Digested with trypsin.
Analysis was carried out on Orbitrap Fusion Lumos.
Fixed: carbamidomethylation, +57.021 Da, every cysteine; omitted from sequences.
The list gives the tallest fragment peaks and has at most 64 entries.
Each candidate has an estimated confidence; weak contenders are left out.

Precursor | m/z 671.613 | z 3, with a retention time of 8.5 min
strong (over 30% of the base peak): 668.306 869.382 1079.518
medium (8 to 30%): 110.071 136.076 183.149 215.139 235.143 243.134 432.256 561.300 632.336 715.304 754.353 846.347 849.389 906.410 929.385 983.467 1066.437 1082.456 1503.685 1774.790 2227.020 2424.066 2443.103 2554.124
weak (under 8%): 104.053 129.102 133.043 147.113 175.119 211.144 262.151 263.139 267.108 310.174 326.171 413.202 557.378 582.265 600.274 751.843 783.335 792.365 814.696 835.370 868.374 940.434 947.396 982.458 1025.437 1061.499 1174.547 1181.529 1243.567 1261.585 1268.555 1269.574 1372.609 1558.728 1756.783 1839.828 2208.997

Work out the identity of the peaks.
175.119 y1 +R | 262.151 y2 +S | 432.256 y4 +AV | 561.300 y5 +E | 632.336 y6 +A | 792.365 y7 +C | 849.389 y8 +G | 906.410 y9 +G | 1066.437 y10 +C | 267.108 b2 +HE | 600.274 b5 +FSV | 715.304 b6 +D | 846.347 b7 +M | 947.396 b8 +T | 582.265 b5-H2O | 929.385 b8-H2O | 104.053 M immonium | 110.071 H immonium | 133.043 C(cam) immonium

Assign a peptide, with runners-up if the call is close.
HEFSVDMTCGGCAEAVSR (0.99)

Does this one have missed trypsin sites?
Missed cleavages: none.

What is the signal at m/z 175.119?
m/z 175.119 is assigned as y1, that is, the last residue (R), charge 1+.